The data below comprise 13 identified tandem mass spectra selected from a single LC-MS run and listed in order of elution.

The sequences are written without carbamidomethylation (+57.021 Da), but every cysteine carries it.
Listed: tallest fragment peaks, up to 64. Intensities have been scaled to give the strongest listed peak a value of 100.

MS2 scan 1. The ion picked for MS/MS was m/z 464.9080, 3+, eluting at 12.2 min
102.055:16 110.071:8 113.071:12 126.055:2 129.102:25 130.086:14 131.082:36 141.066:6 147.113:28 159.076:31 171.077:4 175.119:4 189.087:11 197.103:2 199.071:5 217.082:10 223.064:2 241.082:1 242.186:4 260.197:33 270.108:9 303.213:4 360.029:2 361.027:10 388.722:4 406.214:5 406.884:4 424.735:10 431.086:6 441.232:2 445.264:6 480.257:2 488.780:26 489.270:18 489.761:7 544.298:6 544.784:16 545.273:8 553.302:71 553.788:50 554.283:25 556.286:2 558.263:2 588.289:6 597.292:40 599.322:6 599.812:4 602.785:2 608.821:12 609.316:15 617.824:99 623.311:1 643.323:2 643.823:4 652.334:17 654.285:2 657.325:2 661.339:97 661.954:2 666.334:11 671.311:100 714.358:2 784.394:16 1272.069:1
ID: ASEESLRTSERK (very high)
Monoisotopic mass: 1391.7005 Da
Share of listed intensity explained: 57%
Observed mass: 1391.702 Da
Annotated peaks: 102.055: immonium E, 129.102: y1-H2O, 130.086: y1-NH3, 131.082: a2, 141.066: b2-H2O, 147.113: y1, 159.076: b2, 171.077: int(TS-H2O), 189.087: int(TS), 199.071: int(SE-H2O), 217.082: int(SE), 270.108: b3-H2O, 303.213: y2, 388.722: y6²⁺, 441.232: y11³⁺, 445.264: y7²⁺, 488.780: y8²⁺, 544.298: y9-H2O²⁺, 544.784: y9-NH3²⁺, 553.302: y9²⁺, 608.821: y10-H2O²⁺, 609.316: y10-NH3²⁺, 617.824: y10²⁺, 652.334: y11-H2O²⁺, 661.339: y11²⁺

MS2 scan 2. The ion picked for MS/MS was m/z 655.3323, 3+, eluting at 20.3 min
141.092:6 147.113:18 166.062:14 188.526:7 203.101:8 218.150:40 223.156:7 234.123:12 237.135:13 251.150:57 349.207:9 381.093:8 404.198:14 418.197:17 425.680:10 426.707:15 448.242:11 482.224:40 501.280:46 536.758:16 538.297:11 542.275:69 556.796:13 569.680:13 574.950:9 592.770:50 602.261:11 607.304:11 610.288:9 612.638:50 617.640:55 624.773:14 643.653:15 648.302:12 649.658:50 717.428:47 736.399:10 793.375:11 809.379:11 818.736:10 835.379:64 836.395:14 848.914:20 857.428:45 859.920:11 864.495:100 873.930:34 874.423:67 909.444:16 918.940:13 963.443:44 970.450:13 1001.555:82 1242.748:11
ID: LHMRCHQHFLRTEAK (very high)
Monoisotopic mass: 1962.9781 Da
Share of listed intensity explained: 59%
Observed mass: 1962.975 Da
Annotated peaks: 147.113: y1, 218.150: y2, 223.156: a2, 251.150: b2, 418.197: b6²⁺, 448.242: y4, 482.224: b7²⁺, 501.280: y8²⁺, 538.297: b4, 556.796: y9-NH3²⁺, 617.640: y14³⁺, 649.658: prec-NH3³⁺, 717.428: y6, 835.379: b6, 848.914: y13-NH3²⁺, 857.428: y13²⁺, 864.495: y7, 873.930: b13²⁺, 909.444: b14²⁺, 963.443: b7, 1001.555: y8

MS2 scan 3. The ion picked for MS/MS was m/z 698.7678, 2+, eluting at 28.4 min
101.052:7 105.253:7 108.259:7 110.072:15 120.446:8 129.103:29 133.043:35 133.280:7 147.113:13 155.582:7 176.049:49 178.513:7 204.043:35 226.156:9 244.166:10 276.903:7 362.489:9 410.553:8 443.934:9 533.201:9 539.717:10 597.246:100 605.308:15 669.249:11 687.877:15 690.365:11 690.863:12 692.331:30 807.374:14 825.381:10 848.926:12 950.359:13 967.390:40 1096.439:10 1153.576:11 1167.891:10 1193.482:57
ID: (carb)-CPECDSSFSHK (very high)
Monoisotopic mass: 1395.5184 Da
Share of listed intensity explained: 70%
Observed mass: 1395.521 Da
Annotated peaks: 110.072: immonium H, 129.103: y1-H2O, 133.043: immonium C(cam), 147.113: y1, 176.049: a1, 204.043: b1, 539.717: y9-H2O²⁺, 597.246: y10²⁺, 605.308: y5, 692.331: y6, 807.374: y7, 950.359: y8-NH3, 967.390: y8, 1096.439: y9, 1193.482: y10

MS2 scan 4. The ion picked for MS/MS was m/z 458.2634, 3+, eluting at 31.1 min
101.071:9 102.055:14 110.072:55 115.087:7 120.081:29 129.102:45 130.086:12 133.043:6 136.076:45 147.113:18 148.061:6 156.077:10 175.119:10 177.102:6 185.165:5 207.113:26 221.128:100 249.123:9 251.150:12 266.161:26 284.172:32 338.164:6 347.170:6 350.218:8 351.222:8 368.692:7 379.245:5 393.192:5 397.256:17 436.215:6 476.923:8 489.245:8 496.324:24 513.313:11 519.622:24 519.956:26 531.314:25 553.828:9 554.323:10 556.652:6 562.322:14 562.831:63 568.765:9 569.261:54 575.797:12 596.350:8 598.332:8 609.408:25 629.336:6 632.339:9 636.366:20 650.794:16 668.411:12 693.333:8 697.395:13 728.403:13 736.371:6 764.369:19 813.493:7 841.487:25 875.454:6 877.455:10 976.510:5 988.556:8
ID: TFSRNSALVIHK (very high)
Monoisotopic mass: 1371.7623 Da
Share of listed intensity explained: 53%
Observed mass: 1371.768 Da
Annotated peaks: 110.072: immonium H, 120.081: immonium F, 129.102: y1-H2O, 130.086: y1-NH3, 147.113: y1, 221.128: a2, 249.123: b2, 251.150: int(IH), 266.161: y2-H2O, 284.172: y2, 338.164: b6-H2O²⁺, 347.170: b6²⁺, 350.218: int(VIH), 379.245: y3-H2O, 397.256: y3, 496.324: y4, 553.828: y10-H2O²⁺, 554.323: y10-NH3²⁺, 562.831: y10²⁺, 609.408: y5, 636.366: y11²⁺, 693.333: b6, 736.371: a7, 764.369: b7, 877.455: b8

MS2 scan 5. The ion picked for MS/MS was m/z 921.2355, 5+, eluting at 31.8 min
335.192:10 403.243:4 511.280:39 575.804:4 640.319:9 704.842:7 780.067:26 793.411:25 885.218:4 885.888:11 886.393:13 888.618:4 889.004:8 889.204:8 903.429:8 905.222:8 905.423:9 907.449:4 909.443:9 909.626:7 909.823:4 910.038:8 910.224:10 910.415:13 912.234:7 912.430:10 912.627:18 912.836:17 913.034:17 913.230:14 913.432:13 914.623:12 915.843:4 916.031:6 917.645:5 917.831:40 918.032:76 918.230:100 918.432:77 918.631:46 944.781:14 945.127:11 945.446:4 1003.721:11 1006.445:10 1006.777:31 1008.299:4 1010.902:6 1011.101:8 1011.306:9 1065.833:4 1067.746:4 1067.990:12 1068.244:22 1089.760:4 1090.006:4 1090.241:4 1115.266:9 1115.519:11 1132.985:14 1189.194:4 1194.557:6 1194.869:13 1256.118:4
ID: RLHRIETDEEESCDNAHGDANQPARDSQPRVLPSEQESTK (high)
Monoisotopic mass: 4601.1185 Da
Share of listed intensity explained: 56%
Observed mass: 4601.141 Da
Annotated peaks: 335.192: y3, 403.243: b6²⁺, 511.280: b8²⁺, 575.804: b9²⁺, 640.319: b10²⁺, 704.842: b11²⁺, 780.067: y21³⁺, 793.411: y14²⁺, 885.888: b14²⁺, 886.393: b14²⁺ isotope, 905.423: y8, 917.645: prec-H2O⁵⁺, 917.831: prec-NH3⁵⁺, 918.032: prec-NH3⁵⁺ isotope, 918.230: prec-NH3⁵⁺ 2nd isotope, 918.432: prec-NH3⁵⁺ 3rd isotope, 944.781: y26³⁺, 1006.445: b26³⁺, 1006.777: b26³⁺ isotope, 1132.985: b19²⁺

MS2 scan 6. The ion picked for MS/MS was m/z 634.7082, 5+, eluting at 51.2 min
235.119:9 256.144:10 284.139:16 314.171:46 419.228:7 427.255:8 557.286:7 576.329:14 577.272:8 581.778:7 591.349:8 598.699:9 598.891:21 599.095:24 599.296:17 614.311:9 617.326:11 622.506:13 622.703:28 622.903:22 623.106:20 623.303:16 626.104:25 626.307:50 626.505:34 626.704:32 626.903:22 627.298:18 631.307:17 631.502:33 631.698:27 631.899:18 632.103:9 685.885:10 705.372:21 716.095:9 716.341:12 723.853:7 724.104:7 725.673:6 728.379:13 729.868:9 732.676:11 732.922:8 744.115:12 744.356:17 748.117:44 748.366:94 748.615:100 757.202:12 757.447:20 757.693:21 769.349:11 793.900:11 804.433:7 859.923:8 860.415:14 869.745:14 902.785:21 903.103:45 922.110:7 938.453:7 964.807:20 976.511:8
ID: (carb)-HPWVCQRSTVASMMHRQETVECLRK (high)
Monoisotopic mass: 3168.4950 Da
Share of listed intensity explained: 17%
Observed mass: 3168.505 Da
Annotated peaks: 576.329: y4, 631.307: prec-NH3⁵⁺, 631.502: prec-NH3⁵⁺ isotope, 631.698: prec-NH3⁵⁺ 2nd isotope, 631.899: prec-NH3⁵⁺ 3rd isotope, 705.372: y5, 728.379: y11²⁺, 793.900: y12²⁺, 804.433: y6, 869.745: y21³⁺, 938.453: y15²⁺, 964.807: y23³⁺

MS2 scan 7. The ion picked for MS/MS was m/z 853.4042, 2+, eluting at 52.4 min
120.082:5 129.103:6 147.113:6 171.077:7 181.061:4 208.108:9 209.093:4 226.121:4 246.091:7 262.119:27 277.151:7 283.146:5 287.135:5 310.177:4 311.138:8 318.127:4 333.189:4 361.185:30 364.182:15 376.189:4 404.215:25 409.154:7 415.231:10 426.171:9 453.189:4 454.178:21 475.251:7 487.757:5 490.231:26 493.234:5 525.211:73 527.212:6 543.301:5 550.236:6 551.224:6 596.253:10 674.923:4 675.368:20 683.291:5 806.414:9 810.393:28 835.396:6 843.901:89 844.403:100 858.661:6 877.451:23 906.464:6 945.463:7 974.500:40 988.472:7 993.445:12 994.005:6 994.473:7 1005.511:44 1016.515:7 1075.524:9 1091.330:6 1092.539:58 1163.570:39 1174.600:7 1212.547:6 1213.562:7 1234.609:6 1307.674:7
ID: QPMNAASGAAMSLAGAEK picked at isotope +1 (high)
Monoisotopic mass: 1703.7971 Da
Share of listed intensity explained: 62%
Observed mass: 1704.794 Da (M+1 peak)
Annotated peaks: 129.103: y1-H2O, 147.113: y1, 208.108: b2-H2O, 209.093: b2-NH3, 226.121: b2, 246.091: int(MN), 287.135: int(AASG), 404.215: y4, 453.189: b4-H2O, 454.178: b4-NH3, 475.251: y5, 525.211: b5-NH3, 596.253: b6-NH3, 675.368: y7, 683.291: b7-NH3, 806.414: y8, 843.901: prec-H2O²⁺, 844.403: prec-NH3²⁺, 877.451: y9, 988.472: y11-NH3, 1005.511: y11, 1075.524: y12-NH3, 1092.539: y12, 1163.570: y13, 1212.547: b13-H2O, 1234.609: y14

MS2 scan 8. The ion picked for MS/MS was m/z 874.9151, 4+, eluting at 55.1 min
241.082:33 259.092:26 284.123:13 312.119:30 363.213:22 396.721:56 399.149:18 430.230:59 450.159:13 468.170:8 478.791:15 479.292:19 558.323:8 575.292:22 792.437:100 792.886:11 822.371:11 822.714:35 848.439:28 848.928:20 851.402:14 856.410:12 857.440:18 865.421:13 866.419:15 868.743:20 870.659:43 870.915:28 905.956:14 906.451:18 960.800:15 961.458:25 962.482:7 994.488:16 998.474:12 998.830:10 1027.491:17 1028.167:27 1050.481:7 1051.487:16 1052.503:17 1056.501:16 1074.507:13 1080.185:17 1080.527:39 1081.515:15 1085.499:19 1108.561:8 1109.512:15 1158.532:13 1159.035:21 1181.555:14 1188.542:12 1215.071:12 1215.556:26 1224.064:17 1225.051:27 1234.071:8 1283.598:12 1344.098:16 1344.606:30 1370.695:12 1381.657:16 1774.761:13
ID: EEASSLNSLHLFSSSSNSHNNFISDPHKPDAK (high)
Monoisotopic mass: 3495.6291 Da
Share of listed intensity explained: 55%
Observed mass: 3495.631 Da
Annotated peaks: 241.082: b2-H2O, 259.092: b2, 284.123: int(PDA), 312.119: b3-H2O, 363.213: int(PHK), 396.721: y7²⁺, 399.149: b4-H2O, 430.230: y4, 558.323: y5, 575.292: int(PHKPD), 792.437: y7, 870.659: prec-NH3⁴⁺, 870.915: prec-NH3⁴⁺ isotope, 960.800: y26³⁺, 994.488: y9, 998.474: y27³⁺, 1027.491: y28³⁺, 1050.481: b10-H2O, 1051.487: b10-NH3, 1056.501: y29³⁺, 1080.185: y30³⁺, 1080.527: y30³⁺ isotope, 1158.532: y21²⁺, 1159.035: y21²⁺ isotope, 1215.071: y22²⁺, 1283.598: y23²⁺, 1344.098: b25-H2O²⁺, 1344.606: b25-NH3²⁺

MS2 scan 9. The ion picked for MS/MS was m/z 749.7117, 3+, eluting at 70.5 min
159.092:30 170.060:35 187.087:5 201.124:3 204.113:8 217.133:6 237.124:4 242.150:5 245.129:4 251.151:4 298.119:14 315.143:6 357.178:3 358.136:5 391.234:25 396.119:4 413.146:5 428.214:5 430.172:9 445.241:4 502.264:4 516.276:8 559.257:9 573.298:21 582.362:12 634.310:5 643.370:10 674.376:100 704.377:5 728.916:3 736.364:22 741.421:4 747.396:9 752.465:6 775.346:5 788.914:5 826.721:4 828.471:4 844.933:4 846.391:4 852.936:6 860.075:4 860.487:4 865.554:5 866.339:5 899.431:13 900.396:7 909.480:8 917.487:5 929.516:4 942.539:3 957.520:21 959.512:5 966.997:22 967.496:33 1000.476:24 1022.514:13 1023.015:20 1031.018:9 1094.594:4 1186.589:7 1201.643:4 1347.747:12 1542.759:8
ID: WQDIQNDPRYAILNEPFK (very high)
Monoisotopic mass: 2246.1120 Da
Share of listed intensity explained: 55%
Observed mass: 2246.113 Da
Annotated peaks: 159.092: immonium W, 217.133: int(PF-CO), 242.150: int(IQ), 245.129: int(PF), 298.119: b2-NH3, 315.143: b2, 357.178: int(QDI), 358.136: int(QND), 391.234: y3, 413.146: b3-NH3, 430.172: b3, 502.264: y4-H2O, 634.310: y5, 674.376: y11²⁺, 747.396: y6, 788.914: y13²⁺, 852.936: y14²⁺, 860.487: y7, 900.396: b7, 909.480: y15²⁺, 966.997: y16²⁺, 967.496: y16²⁺ isotope, 1022.514: y17-NH3²⁺, 1023.015: y17-NH3²⁺ isotope, 1031.018: y17²⁺, 1094.594: y9, 1347.747: y11

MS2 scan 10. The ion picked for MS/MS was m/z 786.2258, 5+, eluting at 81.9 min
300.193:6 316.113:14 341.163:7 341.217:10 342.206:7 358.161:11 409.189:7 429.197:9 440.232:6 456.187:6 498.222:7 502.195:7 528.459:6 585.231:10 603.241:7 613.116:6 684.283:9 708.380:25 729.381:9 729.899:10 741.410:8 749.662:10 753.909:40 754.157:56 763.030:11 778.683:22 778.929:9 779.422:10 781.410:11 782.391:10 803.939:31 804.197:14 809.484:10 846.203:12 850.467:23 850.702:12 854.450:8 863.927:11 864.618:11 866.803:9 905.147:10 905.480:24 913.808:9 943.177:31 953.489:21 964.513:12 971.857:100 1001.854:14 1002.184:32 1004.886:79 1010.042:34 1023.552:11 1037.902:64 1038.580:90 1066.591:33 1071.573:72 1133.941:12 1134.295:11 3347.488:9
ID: VLEDAWTVVSLDNQRSAQFEHTVLITSRGAQILTK picked at isotope +1 (high)
Monoisotopic mass: 3925.0698 Da
Share of listed intensity explained: 37%
Observed mass: 3926.093 Da (M+1 peak)
Annotated peaks: 300.193: int(TVV), 316.113: int(EDA), 342.206: b3, 358.161: int(LED), 429.197: int(LEDA), 502.195: int(EDAW), 863.927: b15²⁺, 866.803: y23³⁺, 905.147: y24³⁺, 905.480: y24³⁺ isotope, 913.808: b24³⁺, 971.857: y26³⁺, 1004.886: y27³⁺, 1037.902: y28³⁺, 1071.573: y29³⁺

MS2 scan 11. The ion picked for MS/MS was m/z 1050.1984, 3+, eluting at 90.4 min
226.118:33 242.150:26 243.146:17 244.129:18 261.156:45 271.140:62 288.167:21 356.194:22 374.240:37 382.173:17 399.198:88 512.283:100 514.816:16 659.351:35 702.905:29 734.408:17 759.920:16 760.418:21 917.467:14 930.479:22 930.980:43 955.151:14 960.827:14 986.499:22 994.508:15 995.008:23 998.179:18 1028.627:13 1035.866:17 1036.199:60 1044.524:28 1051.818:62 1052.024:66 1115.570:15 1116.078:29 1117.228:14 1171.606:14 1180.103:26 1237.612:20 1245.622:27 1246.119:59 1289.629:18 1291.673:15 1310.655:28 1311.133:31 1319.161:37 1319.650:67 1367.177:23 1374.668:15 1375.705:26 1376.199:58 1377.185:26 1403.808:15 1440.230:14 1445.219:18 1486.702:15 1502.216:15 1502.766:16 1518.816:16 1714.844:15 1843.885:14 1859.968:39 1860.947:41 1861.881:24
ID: (carb)-NLQLFMENKQPEDDLFDRLNTGILNK (very high)
Monoisotopic mass: 3147.5659 Da
Share of listed intensity explained: 60%
Observed mass: 3147.573 Da
Annotated peaks: 226.118: int(QP), 242.150: int(LQ), 243.146: a2, 244.129: y2-NH3, 261.156: y2, 271.140: b2, 374.240: y3, 382.173: b3-NH3, 399.198: b3, 512.283: b4, 514.816: y9²⁺, 659.351: b5, 759.920: y13²⁺, 760.418: y13²⁺ isotope, 917.467: y23³⁺, 930.479: y16²⁺, 930.980: y16²⁺ isotope, 994.508: y17²⁺, 995.008: y17²⁺ isotope, 1028.627: y9, 1044.524: prec-NH3³⁺, 1115.570: y19²⁺, 1116.078: y19²⁺ isotope, 1180.103: y20²⁺, 1245.622: y21²⁺, 1246.119: y21²⁺ isotope, 1289.629: b10, 1310.655: y22-NH3²⁺, 1319.161: y22²⁺, 1367.177: y23-NH3²⁺, 1375.705: y23²⁺, 1376.199: y23²⁺ isotope, 1403.808: y12, 1518.816: y13, 1859.968: y16

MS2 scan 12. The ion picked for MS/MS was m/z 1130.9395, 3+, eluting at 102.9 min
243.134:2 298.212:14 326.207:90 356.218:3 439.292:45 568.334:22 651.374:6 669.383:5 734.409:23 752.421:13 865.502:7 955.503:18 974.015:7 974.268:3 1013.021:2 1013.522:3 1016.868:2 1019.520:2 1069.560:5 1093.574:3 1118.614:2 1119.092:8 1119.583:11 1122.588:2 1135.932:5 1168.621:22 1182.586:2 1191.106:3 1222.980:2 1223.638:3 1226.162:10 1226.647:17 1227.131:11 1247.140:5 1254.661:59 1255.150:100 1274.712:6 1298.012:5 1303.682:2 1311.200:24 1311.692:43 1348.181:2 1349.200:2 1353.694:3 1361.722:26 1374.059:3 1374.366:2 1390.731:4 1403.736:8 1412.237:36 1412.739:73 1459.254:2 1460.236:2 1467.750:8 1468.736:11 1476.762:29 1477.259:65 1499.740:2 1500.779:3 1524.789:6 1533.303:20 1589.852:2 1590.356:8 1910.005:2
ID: (ac)-AVLLETTLGDVVIDLYTEERPRACLNFLK (very high)
Monoisotopic mass: 3389.7905 Da
Share of listed intensity explained: 82%
Observed mass: 3389.797 Da
Annotated peaks: 243.134: int(LE), 298.212: a3, 326.207: b3, 356.218: int(LLE), 439.292: b4, 568.334: b5, 651.374: b6-H2O, 669.383: b6, 752.421: b7-H2O, 865.502: b8-H2O, 955.503: y15²⁺, 1013.021: y16²⁺, 1013.522: y16²⁺ isotope, 1069.560: y17²⁺, 1118.614: y9, 1119.092: y18²⁺, 1168.621: y19²⁺, 1254.661: y21²⁺, 1255.150: b22-NH3²⁺, 1274.712: y10, 1311.200: y22²⁺, 1311.692: y22²⁺ isotope, 1361.722: y23²⁺, 1412.237: y24²⁺, 1412.739: y24²⁺ isotope, 1467.750: y25-H2O²⁺, 1476.762: y25²⁺, 1477.259: y25²⁺ isotope, 1524.789: y26-NH3²⁺, 1533.303: y26²⁺, 1589.852: y27²⁺, 1590.356: y27²⁺ isotope, 1910.005: y15

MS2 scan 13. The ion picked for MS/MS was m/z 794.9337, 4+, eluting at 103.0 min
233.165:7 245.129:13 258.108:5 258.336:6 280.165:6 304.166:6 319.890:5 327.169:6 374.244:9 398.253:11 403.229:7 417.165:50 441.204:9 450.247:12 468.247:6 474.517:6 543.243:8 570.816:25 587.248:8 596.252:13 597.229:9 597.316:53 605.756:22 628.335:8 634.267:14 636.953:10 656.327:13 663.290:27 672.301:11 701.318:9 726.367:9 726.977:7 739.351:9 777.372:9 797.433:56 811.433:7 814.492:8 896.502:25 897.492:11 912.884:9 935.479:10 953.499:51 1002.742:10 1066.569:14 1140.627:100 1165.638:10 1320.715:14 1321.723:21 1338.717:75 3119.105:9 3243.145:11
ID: GIGDEALPTVLVGVFIEQPTPFVSLFFQR (high)
Monoisotopic mass: 3175.6958 Da
Share of listed intensity explained: 60%
Observed mass: 3175.706 Da
Annotated peaks: 245.129: int(PF), 258.108: int(EQ), 304.166: int(GVF), 327.169: int(QPT), 450.247: y3, 468.247: int(IEQP), 543.243: b6, 570.816: y9²⁺, 597.316: y4, 628.335: a7, 656.327: b7, 797.433: y6, 896.502: y7, 935.479: b10-H2O, 953.499: b10, 1140.627: y9, 1165.638: b12, 1320.715: y11-H2O, 1321.723: y11-H2O isotope, 1338.717: y11

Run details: Species: Homo sapiens. Sample conditions: strain: U2OS; treatment: hydroxyurea; time: 2 h; extract: His10-SUMO-2 conjugate purification (denaturing). enzyme=trypsin. Tandem mass spectra were obtained by HCD.